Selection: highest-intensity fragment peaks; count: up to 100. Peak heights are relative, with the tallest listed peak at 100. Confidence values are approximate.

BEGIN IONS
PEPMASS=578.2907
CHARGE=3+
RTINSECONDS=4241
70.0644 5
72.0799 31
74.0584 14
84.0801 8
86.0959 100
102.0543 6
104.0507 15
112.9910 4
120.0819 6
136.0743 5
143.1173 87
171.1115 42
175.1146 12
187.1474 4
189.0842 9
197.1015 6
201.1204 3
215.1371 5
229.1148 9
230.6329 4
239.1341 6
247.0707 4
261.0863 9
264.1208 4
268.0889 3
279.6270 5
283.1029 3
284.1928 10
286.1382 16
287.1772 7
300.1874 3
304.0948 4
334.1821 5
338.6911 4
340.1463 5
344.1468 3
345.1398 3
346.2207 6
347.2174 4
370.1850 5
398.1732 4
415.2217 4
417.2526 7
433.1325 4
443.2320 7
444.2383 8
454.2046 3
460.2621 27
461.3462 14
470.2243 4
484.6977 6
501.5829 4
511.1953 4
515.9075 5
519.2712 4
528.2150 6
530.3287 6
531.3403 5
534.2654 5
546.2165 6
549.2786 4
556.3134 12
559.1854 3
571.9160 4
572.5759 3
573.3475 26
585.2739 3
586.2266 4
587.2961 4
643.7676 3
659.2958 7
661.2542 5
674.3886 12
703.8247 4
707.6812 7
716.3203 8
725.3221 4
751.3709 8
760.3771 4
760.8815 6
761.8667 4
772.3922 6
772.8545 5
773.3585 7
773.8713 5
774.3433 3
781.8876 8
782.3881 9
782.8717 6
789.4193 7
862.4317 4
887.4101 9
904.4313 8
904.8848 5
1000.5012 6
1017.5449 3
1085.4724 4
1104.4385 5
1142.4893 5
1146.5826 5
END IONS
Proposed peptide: AVLGDMELDDTLNK[+43.0058]R
ID confidence: fairly high
Mods: carbamylation on K14; Mass error: +2.4 ppm; Intensity explained: 59%; Cleavages seen: 10 of 14; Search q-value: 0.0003; Precursor neutral mass: 1731.850 Da
Peaks accounted for:
  72.08 imm(V)
  86.10 imm(L/I)
  102.05 imm(E)
  104.05 imm(M)
  143.12 a2
  171.11 b2
  215.14 int(TL)
  230.63 y3++
  284.19 b3
  286.14 int(LGD)
  287.18 y4++
  304.09 int(GDM)
  344.15 int(LDD)
  346.22 y2
  443.23 y3-NH3
  460.26 y3
  556.31 y4-NH3
  573.35 y4
  587.30 b6
  674.39 y5
  716.32 b7
  725.32 y12++
  772.39 y6-NH3
  773.36 y13-NH3++
  781.89 y13++
  782.39 y13++ 13C
  789.42 y6
  887.41 y7-NH3
  904.43 y7
  1000.50 y8-NH3
  1017.54 y8
  1142.49 b11-H2O
  1146.58 y9

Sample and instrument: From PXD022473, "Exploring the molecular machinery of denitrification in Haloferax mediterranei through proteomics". Origin (species): Haloferax mediterranei ATCC 33500. The sample: strain: R-4 (ATCC 33500); material: membrane fraction (detergent micelles); genotype: wild type; treatment: anaerobic with 50 mM nitrate (denitrifying); time: 6 days anaerobic incubation; medium: 20% salt water with 0.5% yeast extract; extract: Triton X-100 solubilised membrane proteins; method: reversed-phase peptide LC, positive ESI QTOF, Auto MS/MS. For digestion, trypsin was used. Peptide fragmentation: CID.